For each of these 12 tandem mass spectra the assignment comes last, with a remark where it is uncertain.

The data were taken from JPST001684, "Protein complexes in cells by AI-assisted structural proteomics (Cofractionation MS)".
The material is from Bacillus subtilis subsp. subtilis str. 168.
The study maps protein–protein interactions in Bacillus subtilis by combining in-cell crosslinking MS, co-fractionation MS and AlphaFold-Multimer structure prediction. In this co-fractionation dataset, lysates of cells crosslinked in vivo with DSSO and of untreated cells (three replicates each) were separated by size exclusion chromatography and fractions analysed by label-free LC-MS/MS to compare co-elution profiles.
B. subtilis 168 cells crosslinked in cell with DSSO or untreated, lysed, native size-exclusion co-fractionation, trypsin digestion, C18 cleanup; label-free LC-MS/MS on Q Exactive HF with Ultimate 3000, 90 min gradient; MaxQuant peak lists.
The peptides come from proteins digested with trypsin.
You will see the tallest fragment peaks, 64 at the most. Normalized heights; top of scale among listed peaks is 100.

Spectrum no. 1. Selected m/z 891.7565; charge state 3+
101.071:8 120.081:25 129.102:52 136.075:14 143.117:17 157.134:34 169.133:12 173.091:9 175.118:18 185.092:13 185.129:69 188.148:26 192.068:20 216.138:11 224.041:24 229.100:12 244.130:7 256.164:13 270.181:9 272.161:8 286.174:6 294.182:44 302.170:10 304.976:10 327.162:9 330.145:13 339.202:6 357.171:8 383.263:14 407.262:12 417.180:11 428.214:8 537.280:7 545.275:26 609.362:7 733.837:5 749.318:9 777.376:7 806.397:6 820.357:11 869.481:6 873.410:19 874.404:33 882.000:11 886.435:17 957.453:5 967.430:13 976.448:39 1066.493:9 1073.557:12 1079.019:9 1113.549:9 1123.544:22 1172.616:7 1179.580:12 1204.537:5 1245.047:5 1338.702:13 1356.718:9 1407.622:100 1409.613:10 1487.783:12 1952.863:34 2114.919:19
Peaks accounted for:
175.118 y1
749.318 y6
820.357 y7
967.430 y8
1066.493 y9
1407.622 y12
976.448 y17++
2114.919 y18
1245.047 y22++
185.129 b2
256.164 b3
339.202 b4-H2O
157.134 a2
244.130 internal-AAT
330.145 internal-PMT
417.180 internal-PMTS
545.275 internal-PMTSK
120.081 immonium F
136.075 immonium Y
Best candidate: IAATTTYPMTSKPEDVFAAMENER 90%
Calculated monoisotopic mass: 2672.2462 Da; Intensity explained: 42%; Organism: Bacillus subtilis; Precursor neutral mass: 2672.248 Da; Termini: one end was not made by the enzyme; Order not fixed by the main ion series: I1-A2, P8-K12, P13-D15, A19-E23

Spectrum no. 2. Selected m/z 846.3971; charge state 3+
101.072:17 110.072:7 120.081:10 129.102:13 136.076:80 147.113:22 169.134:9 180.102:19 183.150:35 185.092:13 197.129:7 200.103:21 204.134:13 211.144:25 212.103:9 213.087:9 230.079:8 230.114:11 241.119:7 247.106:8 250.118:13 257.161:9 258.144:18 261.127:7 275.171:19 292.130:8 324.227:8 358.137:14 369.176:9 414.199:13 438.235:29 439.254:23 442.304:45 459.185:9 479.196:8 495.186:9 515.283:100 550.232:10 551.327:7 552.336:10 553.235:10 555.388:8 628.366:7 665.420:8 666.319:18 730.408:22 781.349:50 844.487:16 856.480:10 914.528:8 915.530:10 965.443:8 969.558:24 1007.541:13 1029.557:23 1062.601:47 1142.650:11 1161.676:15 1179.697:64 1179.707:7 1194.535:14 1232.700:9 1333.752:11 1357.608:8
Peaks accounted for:
147.113 y1
275.171 y2
438.235 y3
1007.541 y8
200.103 b2
129.102 y1-H2O
257.161 y2-H2O
258.144 y2-NH3
101.072 immonium Q
136.076 immonium Y
Best candidate: AQYTAMC[+71.0371]YPDGGTVDDLLIYQK isolated at M+1 90%
Organism: Bacillus subtilis; Precursor neutral mass: 2536.169 Da (M+1 peak)

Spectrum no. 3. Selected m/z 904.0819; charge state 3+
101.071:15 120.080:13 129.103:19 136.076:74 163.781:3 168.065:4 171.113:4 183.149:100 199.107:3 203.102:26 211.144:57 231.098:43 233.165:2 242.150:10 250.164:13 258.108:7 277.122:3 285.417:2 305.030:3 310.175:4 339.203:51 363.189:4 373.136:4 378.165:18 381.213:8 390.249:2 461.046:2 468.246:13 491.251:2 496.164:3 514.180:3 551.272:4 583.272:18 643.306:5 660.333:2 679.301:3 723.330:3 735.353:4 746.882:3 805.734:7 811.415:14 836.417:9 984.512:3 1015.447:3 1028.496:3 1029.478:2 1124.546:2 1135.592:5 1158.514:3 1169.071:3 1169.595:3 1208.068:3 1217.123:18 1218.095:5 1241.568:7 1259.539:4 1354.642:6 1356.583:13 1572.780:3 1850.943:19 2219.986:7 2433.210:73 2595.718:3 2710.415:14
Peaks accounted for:
310.175 y2
381.213 y3
643.306 y5
1015.447 y8
1158.514 y9
1259.539 y10
1356.583 y11
735.353 y12++
2219.986 y18
231.098 b2
378.165 b3
491.251 b4
1241.568 b10
1354.642 b11
129.103 y1-H2O
203.102 a2
339.203 internal-QLP
373.136 internal-DEQ
101.071 immonium Q
120.080 immonium F
136.076 immonium Y
Best candidate: TEFLYMGRDQLPTE[Methyl]DEQFDAYK 75%; alternatively TEFLYMGRDQLPTEDE[Methyl]QFDAYK 10%; alternatively TEFLYMGRDQLPTED[Methyl]EQFDAYK 5%
The doubt is over which residue is modified.
Organism: Bacillus subtilis; Precursor neutral mass: 2709.224 Da

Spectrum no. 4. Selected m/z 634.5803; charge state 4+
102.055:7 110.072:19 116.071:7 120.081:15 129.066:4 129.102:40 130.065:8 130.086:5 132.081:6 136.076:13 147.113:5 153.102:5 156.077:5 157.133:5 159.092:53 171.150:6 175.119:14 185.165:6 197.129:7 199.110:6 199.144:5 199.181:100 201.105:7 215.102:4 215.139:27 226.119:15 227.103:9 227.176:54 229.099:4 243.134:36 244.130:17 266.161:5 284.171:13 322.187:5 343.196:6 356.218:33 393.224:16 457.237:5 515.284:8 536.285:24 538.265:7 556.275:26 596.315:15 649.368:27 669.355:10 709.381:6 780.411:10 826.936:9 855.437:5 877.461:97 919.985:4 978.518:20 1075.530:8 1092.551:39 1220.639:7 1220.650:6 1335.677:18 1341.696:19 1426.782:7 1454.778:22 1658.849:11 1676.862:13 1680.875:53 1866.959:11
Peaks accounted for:
147.113 y1
284.171 y2
556.275 y4
669.355 y5
855.437 y6
129.066 b2
596.315 b6
1341.696 b12
1454.778 b13
1680.875 b15
1866.959 b16
129.102 y1-H2O
130.086 y1-NH3
266.161 y2-H2O
538.265 y4-H2O
1426.782 a13
102.055 immonium E
110.072 immonium H
120.081 immonium F
159.092 immonium W
Best candidate: GAVRPDIEAFRELPEWIE[Methyl]EHK 20%; alternatively GAVRPDIEAFRELPEWIEE[Methyl]HK 20%
The doubt is over which residue is modified.
Precursor neutral mass: 2534.292 Da

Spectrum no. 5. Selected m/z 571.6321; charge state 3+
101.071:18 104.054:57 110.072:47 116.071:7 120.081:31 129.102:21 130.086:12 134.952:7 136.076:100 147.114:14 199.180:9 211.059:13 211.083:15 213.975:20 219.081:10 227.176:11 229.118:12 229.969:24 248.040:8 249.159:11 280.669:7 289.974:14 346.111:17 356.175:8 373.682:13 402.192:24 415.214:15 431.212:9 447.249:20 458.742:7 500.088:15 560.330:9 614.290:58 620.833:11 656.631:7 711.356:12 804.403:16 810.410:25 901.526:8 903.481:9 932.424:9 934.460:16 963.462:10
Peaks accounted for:
147.114 y1
415.214 y3
804.403 y6
903.481 y7
614.290 b5
711.356 b6
356.175 b6++
810.410 b7
129.102 y1-H2O
130.086 y1-NH3
104.054 immonium M
110.072 immonium H
120.081 immonium F
Best candidate: IRDNDPVVFLEHMK 90%
Calculated monoisotopic mass: 1711.8716 Da; Intensity explained: 42%; Organism: Bacillus subtilis; Precursor neutral mass: 1711.874 Da; Termini: one end was not made by the enzyme; Order not fixed by the main ion series: I1-D5, F9-E11, H12-M13

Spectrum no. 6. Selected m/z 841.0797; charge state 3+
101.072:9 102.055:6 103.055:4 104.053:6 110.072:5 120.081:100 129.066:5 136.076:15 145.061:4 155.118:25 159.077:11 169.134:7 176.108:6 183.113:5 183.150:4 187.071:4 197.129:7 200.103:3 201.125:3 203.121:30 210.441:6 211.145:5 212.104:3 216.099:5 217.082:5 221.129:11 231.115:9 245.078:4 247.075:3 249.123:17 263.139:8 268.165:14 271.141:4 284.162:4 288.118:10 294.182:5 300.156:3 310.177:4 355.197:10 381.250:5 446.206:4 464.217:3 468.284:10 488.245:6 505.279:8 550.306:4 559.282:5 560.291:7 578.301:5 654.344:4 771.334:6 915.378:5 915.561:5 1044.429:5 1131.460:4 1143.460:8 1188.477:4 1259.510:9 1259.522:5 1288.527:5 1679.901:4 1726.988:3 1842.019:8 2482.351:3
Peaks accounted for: none made
Best candidate: no peptide assigned
Precursor neutral mass: 2520.217 Da

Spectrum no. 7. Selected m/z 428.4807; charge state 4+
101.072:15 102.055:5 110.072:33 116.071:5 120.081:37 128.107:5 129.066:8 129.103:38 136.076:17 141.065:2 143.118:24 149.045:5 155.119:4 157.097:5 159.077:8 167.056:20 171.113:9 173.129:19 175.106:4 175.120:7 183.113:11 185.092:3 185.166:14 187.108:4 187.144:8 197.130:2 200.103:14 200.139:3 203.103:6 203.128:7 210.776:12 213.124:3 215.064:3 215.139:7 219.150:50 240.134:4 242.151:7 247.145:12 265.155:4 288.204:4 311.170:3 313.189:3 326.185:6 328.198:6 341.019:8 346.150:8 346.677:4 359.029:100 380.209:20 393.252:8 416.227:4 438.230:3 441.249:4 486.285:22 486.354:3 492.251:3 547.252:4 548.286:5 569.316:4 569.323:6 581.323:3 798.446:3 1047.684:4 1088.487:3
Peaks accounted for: none made
Best candidate: no confident match
Precursor neutral mass: 1709.894 Da

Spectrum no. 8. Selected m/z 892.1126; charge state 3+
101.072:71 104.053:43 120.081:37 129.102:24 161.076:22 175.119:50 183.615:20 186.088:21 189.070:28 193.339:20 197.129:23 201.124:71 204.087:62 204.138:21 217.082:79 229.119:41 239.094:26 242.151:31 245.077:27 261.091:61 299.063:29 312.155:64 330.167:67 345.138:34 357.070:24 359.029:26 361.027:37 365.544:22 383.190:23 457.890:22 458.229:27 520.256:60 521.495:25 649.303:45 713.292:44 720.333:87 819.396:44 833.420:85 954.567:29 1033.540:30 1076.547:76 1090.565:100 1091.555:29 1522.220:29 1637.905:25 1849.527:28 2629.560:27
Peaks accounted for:
175.119 y1
520.256 y4
649.303 y5
720.333 y6
833.420 y7
1033.540 y9
1090.565 y10
217.082 b2
330.167 b3
312.155 b3-H2O
383.190 b4-H2O
242.151 internal-VAA
101.072 immonium Q
104.053 immonium M
Best candidate: ESIAQVAAISAADEEVGSLIAEAME[Methyl]R 35%
Precursor neutral mass: 2673.316 Da

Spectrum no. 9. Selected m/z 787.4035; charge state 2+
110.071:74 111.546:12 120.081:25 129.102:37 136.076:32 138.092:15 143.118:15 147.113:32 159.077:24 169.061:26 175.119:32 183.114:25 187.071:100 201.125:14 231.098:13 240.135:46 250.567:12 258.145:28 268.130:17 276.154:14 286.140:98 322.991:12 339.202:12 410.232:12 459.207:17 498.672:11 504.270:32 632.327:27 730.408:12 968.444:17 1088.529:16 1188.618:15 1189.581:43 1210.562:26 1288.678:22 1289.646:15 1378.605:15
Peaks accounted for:
147.113 y1
276.154 y2
504.270 y4
632.327 y5
1088.529 y9
1189.581 y10
1288.678 y11
187.071 b2
286.140 b3
129.102 y1-H2O
169.061 b2-H2O
268.130 b3-H2O
159.077 a2
258.145 a3
183.114 internal-VT-H2O
201.125 internal-VT
231.098 internal-TE
459.207 internal-VTEE
Best candidate: EGVVTEEVVQN[Deamidated]IEK 90%; alternatively EGVVTEEVVQ[Deamidated]NIEK 5%
The doubt is over which residue is modified.
Calculated monoisotopic mass: 1572.7883 Da; Intensity explained: 59%; Organism: Bacillus subtilis; Precursor neutral mass: 1572.792 Da; Order not fixed by the main ion series: E1-G2, E6-V9, N11-I12

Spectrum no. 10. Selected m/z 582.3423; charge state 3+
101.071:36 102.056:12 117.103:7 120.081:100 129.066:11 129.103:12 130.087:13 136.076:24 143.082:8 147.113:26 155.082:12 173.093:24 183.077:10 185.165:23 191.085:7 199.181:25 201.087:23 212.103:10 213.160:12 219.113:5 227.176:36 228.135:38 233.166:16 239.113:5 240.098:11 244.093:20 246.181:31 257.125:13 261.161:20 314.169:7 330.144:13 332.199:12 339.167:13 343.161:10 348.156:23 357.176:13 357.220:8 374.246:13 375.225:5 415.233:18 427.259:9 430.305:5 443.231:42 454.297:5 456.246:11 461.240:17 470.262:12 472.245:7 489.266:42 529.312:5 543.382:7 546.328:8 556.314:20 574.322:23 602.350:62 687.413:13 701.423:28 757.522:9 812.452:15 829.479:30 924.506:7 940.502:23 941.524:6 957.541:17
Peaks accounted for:
147.113 y1
246.181 y2
375.225 y3
489.266 y4
602.350 y5
701.423 y6
829.479 y7
957.541 y8
201.087 b2
348.156 b3
461.240 b4
574.322 b5
687.413 b6
129.103 y1-H2O
130.087 y1-NH3
472.245 y4-NH3
812.452 y7-NH3
940.502 y8-NH3
470.262 y8-H2O++
183.077 b2-H2O
330.144 b3-H2O
443.231 b4-H2O
556.314 b5-H2O
102.056 a1
173.093 a2
546.328 a5
185.165 internal-LV-CO
199.181 internal-LL-CO
213.160 internal-LV
219.113 internal-AF
227.176 internal-LL
228.135 internal-VQ
233.166 internal-FL-CO
244.093 internal-NE
257.125 internal-QQ
261.161 internal-FL
332.199 internal-AFL
339.167 internal-INE-H2O
343.161 internal-NEV
357.176 internal-INE
374.246 internal-FLL
456.246 internal-VINE
101.071 immonium Q
120.081 immonium F
Best candidate: EAFLLLVQQVINEVK isolated at M+2 99%
Calculated monoisotopic mass: 1741.9978 Da; Intensity explained: 84%; Organism: Bacillus subtilis; Precursor neutral mass: 1744.005 Da (M+2 peak); Order not fixed by the main ion series: E1-A2

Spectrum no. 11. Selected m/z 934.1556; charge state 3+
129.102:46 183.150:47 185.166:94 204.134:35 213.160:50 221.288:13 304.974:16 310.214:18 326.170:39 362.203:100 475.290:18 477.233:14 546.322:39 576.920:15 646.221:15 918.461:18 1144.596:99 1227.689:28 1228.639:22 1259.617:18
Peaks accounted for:
204.134 y2
362.203 y4
475.290 y5
546.322 y6
1144.596 y11
1259.617 y12
213.160 b2
918.461 b8
1227.689 b11
129.102 y1-H2O
185.166 a2
310.214 internal-PVL
326.170 internal-DPL
Best candidate: VISEETKMPVLIAEDPLDC[+71.0371]VAIGTGK isolated at M+1 90%
Organism: Bacillus subtilis; Precursor neutral mass: 2799.445 Da (M+1 peak)

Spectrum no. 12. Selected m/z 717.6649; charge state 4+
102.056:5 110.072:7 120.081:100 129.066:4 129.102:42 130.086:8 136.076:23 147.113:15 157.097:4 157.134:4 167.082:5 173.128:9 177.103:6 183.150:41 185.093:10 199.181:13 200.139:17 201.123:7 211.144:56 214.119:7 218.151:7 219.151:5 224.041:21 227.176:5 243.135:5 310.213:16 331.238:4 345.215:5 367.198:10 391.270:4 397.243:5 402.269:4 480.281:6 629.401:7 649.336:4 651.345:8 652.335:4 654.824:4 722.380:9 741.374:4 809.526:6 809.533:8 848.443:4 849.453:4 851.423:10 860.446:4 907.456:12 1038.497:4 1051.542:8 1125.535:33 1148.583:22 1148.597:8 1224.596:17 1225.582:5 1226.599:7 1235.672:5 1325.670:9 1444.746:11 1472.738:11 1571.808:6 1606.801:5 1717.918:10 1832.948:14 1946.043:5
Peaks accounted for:
147.113 y1
218.151 y2
331.238 y3
402.269 y4
1717.918 y17
1832.948 y18
1946.043 y19
809.526 b8
129.102 y1-H2O
130.086 y1-NH3
200.139 y2-H2O
201.123 y2-NH3
102.056 immonium E
120.081 immonium F
Best candidate: SKKPAALIILDGFGLRN[Deamidated]ETVGNAVALAK 45%; alternatively SKKPAALIILDGFGLRNETVGN[Deamidated]AVALAK 35%
The doubt is over which residue is modified.
Precursor neutral mass: 2866.630 Da